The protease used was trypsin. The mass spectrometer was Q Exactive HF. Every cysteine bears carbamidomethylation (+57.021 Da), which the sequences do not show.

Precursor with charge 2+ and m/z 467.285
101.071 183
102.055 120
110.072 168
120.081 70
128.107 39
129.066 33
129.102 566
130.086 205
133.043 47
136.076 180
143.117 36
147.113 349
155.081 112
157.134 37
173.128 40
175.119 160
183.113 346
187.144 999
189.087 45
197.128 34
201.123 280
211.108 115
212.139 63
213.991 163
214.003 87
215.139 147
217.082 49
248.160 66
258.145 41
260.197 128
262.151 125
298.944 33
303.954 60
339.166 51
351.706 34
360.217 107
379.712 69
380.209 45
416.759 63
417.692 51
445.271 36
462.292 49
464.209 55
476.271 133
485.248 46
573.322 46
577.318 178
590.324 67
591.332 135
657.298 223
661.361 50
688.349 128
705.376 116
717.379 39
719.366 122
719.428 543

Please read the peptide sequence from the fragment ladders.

At charge 2+, a precursor m/z of 467.285 gives a neutral mass of 932.555 Da.

y ladder, read from the C-terminal end, beginning with water plus a proton (19.018):
y1 147.113: +128.095 = K
y2 248.160: +101.047 = T
y4 462.292: +214.132 = perhaps L/I + T (order unknown)
y5 591.332: +129.040 = E
y6 719.428: +128.096 = K
Delta (MH+ - last y): 214.13 = perhaps L/I + T (order unknown)

b fragments, read from the N-terminus, starting with one proton (1.007):
b2 215.139: +214.132 = perhaps L/I + T (order unknown)
b(n) 573.322: +358.183 = a gap, left open
Between the last b ion and the whole peptide (MH+ - H2O): 342.23 = a gap, left open

Joining the ladders at b 573.322 and y 462.292: 101.04 = T
Joining the ladders at b 573.322 and y 248.160: 113.09 = L/I

These steps get as far as [214.132]KETLTK, leaving the gaps open. L = Leu or Ile.

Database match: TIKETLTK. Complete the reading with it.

The gap of 214.132 is TI, calculated 214.132.
Its calculated mass is 932.554 Da, and the precursor gives 932.555.

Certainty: near certain
Fragment matches: y1 (147.11) | y2 (248.16) | y4 (462.29) | y5 (591.33) | y6 (719.43) | y6++ (360.22) | y7++ (416.76) | b2 (215.14) | b5 (573.32) | y1-H2O (129.10) | y1-NH3 (130.09) | y6-NH3++ (351.71) | b2-H2O (197.13) | a2 (187.14) | immonium E (102.06)